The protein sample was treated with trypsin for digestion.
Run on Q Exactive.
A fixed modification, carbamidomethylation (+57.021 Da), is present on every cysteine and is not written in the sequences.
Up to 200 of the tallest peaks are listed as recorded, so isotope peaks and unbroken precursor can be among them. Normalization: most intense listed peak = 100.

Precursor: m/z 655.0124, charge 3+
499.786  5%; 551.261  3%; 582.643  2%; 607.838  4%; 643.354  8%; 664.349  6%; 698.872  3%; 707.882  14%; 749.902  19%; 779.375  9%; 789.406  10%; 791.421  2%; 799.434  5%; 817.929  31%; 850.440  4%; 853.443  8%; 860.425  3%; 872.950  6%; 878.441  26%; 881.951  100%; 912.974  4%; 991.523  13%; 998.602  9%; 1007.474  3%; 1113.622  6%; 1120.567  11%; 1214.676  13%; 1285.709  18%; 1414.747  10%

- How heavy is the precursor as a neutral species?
  The calculation (m/z − 1.00728) × 3 returns 1962.015 Da.

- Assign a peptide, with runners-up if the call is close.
  SIGAGYEATDGERLPLSVK [99%]

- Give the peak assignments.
  y(11)++ 607.838, y(12)++ 643.354, y(13)-H2O++ 698.872, y(13)++ 707.882, y(14)++ 789.406, y(15)++ 817.929, y(16)++ 853.443, y(17)-H2O++ 872.950, y(17)++ 881.951, y(9) 998.602, y(10) 1113.622, y(11) 1214.676, y(12) 1285.709, y(13) 1414.747

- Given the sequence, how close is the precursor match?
  Compared with the calculated m/z (655.0092), the error amounts to +4.9 ppm.

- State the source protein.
  Coatomer subunit beta'-3 (At3g15980, Q8L828), residues 329 to 347; it is shared, with other genes numbering 2.

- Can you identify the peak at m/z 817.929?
  At m/z 817.929 the ion is y(15)++, which denotes the last 15 residues (GYEATDGERLPLSVK), charge 2+.